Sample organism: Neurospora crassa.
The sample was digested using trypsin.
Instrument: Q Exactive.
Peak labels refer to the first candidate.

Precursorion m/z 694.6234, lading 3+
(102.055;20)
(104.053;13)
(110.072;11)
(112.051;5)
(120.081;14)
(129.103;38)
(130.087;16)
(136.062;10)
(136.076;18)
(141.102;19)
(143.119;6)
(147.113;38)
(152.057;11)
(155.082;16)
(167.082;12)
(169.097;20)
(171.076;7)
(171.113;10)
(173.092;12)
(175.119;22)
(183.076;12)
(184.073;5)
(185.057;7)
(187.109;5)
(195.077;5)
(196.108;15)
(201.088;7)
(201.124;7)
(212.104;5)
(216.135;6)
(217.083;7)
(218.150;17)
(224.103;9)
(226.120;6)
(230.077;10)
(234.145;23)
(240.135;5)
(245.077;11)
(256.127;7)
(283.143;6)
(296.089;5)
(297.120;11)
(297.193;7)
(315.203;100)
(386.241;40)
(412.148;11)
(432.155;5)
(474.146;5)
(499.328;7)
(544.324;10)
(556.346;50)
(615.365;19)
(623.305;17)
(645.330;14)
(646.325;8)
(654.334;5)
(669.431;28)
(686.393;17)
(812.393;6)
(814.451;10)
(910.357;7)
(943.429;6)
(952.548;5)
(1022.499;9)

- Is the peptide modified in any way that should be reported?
  Yes, the peptide bears phosphorylation on S11.

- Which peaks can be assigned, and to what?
  y1 +K	147.11
y2 +A	218.15
y3 +P	315.20
y4 +A	386.24
y5 +L	499.33
y6 +G	556.35
y7 +L	669.43
b2 +EA	201.09
y1-H2O	129.10
y1-NH3	130.09
y2-NH3	201.12
y3-H2O	297.19
y10-H3PO4	952.55
b2-H2O	183.08
b3-H2O	297.12
b4-H2O	412.15
a1	102.06
a2	173.09
AP-CO internal	141.10
LG-CO internal	143.12
AP internal	169.10
LG internal	171.11
DE-CO internal	217.08
ND internal	230.08
APA internal	240.14
DE internal	245.08
NDED internal	474.15

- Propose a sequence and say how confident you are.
  EANDEDNDEDS(ph)VLGLAPAK
Est. probability: 99%
Competing matches: none